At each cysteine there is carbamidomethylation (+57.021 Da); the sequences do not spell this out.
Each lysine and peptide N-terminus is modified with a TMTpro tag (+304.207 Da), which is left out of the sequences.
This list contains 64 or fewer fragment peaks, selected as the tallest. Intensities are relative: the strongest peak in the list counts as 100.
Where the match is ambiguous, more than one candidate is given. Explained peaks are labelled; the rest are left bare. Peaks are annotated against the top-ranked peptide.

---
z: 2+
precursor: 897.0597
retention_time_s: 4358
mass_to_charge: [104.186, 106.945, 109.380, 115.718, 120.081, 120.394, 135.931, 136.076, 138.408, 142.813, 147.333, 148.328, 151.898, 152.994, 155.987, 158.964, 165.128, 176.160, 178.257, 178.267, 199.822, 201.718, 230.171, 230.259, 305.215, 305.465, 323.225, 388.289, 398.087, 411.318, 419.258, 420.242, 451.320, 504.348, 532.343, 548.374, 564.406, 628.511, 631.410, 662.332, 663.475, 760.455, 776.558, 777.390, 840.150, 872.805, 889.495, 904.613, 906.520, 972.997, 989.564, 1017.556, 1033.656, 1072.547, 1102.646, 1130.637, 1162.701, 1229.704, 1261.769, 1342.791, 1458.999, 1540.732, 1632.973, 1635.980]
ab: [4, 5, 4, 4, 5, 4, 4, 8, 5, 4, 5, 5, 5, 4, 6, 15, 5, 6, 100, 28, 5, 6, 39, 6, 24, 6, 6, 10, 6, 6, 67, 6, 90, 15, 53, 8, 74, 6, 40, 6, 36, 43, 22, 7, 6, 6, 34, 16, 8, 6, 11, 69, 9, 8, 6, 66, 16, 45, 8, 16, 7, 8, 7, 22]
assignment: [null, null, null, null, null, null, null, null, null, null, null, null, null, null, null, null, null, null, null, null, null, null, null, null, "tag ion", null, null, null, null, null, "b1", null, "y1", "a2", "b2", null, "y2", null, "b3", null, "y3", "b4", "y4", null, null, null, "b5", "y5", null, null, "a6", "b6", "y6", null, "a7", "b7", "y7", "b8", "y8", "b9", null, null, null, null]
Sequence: NIVEEQLVLK
Match probability: 99%
Modified residues: only the fixed ones | Calculated monoisotopic mass: 1792.0955 Da | Error: +5.2 ppm | Bonds covered: 9 of 9 | Protein match: Complex I assembly factor ACAD9, mitochondrial (Acad9, Q8JZN5) | Protein positions: 526-535 | Protein's organism: Mus musculus | Precursor neutral mass: 1792.105 Da

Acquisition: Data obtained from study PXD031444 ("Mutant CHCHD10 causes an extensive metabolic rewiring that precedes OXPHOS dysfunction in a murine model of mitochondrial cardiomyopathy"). In terms of species, the sample is from Mus musculus. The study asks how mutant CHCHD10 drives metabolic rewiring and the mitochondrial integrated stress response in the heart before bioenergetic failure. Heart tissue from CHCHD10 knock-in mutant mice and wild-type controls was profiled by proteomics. Recorded for this sample: material: heart. Enzyme used for proteolysis: trypsin. Instrument: Orbitrap Fusion Lumos (fragmentation by HCD).